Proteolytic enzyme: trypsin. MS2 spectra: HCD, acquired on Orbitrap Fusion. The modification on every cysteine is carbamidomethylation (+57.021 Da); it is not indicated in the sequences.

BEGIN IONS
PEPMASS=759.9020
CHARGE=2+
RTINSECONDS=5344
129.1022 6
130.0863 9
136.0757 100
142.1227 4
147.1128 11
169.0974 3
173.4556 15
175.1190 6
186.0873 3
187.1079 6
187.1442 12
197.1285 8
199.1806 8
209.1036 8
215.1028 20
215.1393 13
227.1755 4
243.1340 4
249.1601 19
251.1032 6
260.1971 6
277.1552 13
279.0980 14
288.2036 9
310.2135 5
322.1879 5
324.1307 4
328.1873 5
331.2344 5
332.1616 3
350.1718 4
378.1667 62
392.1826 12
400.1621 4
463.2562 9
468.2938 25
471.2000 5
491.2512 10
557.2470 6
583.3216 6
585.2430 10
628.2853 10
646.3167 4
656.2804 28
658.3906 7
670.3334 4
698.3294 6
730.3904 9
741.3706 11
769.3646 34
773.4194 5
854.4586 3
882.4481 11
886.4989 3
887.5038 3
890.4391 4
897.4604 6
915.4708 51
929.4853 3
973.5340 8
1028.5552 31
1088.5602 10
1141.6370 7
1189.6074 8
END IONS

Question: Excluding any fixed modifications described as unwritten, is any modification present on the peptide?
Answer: No.

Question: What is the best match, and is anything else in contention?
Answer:
  VDYLIGQFDHAIK (near certain)

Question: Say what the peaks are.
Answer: 136.08 imm. Y | 378.17 b3 | 915.47 y8 | 1028.56 y9 | 468.29 y4 | 215.10 b2 | 249.16 int. YL-CO | 279.10 int. DY | 277.16 int. YL | 392.18 int. DYL | 147.11 y1 | 491.25 b4 | 730.39 y6 | 463.26 a4 | 130.09 y1-NH3 | 209.10 int. HA | 199.18 int. LI-CO | 1141.64 y10 | 251.10 int. DY-CO | 260.20 y2 | 187.11 a2 | 897.46 y8-H2O | 129.10 y1-H2O | 583.32 y5 | 331.23 y3 | 322.19 int. HAI | 471.20 int. FDHA | 350.17 a3 | 324.13 int. DHA | 227.18 int. LI | 400.16 int. FDH | 186.09 int. GQ

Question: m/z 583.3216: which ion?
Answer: Peak m/z 583.3216 -> y5: the last 5 residues (DHAIK), charge 1+.